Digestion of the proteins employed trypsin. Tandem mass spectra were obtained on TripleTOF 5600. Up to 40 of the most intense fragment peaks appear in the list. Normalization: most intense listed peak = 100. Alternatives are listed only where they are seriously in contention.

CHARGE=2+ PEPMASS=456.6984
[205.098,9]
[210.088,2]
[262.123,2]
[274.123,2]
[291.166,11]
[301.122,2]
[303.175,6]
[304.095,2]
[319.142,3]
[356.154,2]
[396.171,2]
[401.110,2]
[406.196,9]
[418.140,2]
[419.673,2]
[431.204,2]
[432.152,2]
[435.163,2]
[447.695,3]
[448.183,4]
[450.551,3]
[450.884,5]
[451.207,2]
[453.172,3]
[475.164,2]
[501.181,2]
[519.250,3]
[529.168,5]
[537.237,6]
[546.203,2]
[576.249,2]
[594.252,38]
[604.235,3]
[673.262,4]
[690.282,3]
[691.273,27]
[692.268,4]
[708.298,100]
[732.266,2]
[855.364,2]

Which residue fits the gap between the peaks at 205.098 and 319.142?
The two peaks differ by 114.044; this matches asparagine (N), residue mass 114.043.

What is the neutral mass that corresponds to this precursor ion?
911.382 Da, from (m/z − 1.00728) × 2.

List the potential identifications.
1. GFNGM(+15.99)DGAK - 99%

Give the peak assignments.
205.098 b2+, 319.142 b3+, 419.673 y8-NH3++, 447.695 parent-H2O++, 448.183 parent-NH3++, 537.237 y5+, 576.249 y6-H2O+, 594.252 y6+, 690.282 y7-H2O+, 691.273 y7-NH3+, 708.298 y7+, 855.364 y8+